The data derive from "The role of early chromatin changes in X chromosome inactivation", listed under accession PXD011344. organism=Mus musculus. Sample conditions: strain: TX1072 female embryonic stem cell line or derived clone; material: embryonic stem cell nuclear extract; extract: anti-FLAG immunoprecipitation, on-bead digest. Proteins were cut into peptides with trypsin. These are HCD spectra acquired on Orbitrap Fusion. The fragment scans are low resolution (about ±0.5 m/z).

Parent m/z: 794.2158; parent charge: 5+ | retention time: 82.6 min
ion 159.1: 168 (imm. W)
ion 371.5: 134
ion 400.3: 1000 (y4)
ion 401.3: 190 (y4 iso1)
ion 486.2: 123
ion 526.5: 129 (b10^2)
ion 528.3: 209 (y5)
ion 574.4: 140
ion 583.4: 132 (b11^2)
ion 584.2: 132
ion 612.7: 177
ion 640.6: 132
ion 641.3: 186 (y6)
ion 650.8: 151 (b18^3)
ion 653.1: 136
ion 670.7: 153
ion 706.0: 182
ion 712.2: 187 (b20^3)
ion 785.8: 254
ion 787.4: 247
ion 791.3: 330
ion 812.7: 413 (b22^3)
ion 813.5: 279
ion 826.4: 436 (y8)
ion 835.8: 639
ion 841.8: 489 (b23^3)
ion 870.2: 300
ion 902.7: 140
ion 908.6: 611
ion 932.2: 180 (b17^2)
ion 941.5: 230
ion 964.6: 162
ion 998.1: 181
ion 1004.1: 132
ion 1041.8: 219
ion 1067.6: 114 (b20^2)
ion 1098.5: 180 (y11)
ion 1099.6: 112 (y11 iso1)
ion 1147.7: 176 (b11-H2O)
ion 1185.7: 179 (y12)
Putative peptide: RADRGSVPIVNLKDEVLSPSWDSLFSGSQGQLQPGAR (very likely)
Modifications: none
Precursor error: +2.0 ppm
Share of listed intensity explained: 48%
Bond coverage: 13 of 36
Protein's organism: Mus musculus
Order not shown by the fragments: R1-V10, L12-L17, P19-S20, W21-D22, L24-F25, G27-Q29, G30-Q31, P34-R37